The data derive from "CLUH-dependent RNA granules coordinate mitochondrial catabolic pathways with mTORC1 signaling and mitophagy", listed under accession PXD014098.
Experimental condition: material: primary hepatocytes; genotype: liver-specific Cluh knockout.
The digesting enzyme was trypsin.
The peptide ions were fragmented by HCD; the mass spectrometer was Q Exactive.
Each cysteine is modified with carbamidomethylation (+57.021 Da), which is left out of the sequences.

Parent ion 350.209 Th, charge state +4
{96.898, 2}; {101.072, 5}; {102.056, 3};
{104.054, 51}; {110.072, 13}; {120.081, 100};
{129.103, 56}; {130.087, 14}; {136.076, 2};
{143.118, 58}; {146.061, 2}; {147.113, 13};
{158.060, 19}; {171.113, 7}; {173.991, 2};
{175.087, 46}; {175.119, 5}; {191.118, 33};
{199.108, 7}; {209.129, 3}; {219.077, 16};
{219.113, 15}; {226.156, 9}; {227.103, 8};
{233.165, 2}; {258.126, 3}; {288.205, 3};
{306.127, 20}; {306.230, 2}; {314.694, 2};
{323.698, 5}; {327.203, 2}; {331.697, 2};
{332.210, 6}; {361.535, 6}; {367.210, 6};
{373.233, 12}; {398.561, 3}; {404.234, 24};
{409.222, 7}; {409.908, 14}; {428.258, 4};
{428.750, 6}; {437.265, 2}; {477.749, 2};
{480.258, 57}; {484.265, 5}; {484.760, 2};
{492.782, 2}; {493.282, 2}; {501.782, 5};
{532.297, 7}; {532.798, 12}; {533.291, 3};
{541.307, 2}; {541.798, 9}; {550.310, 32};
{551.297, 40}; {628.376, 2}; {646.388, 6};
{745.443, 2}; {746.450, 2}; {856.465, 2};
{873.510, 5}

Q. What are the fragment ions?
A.
mz,ion
101.07,immonium Q
102.06,immonium E
129.10,y1-H2O
130.09,y1-NH3
143.12,a2
147.11,y1
171.11,b2
314.69,y5-H2O(2+)
323.70,y5(2+)
367.21,y9(3+)
373.23,y6(2+)
409.91,y10(3+)
428.26,y7-H2O(2+)
428.75,y7-NH3(2+)
437.27,y7(2+)
492.78,y8-H2O(2+)
493.28,y8-H2O(2+) isotope
501.78,y8(2+)
541.31,y9-H2O(2+)
541.80,y9-NH3(2+)
550.31,y9(2+)
628.38,y5-H2O
646.39,y5
873.51,y7

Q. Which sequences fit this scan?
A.
1. GLKPEQVERLTK	0.99

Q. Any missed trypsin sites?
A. Cleavage was missed after R9, for a total of 1.

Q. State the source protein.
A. Aspartate aminotransferase, mitochondrial (Got2, P05202), residues 385 to 396.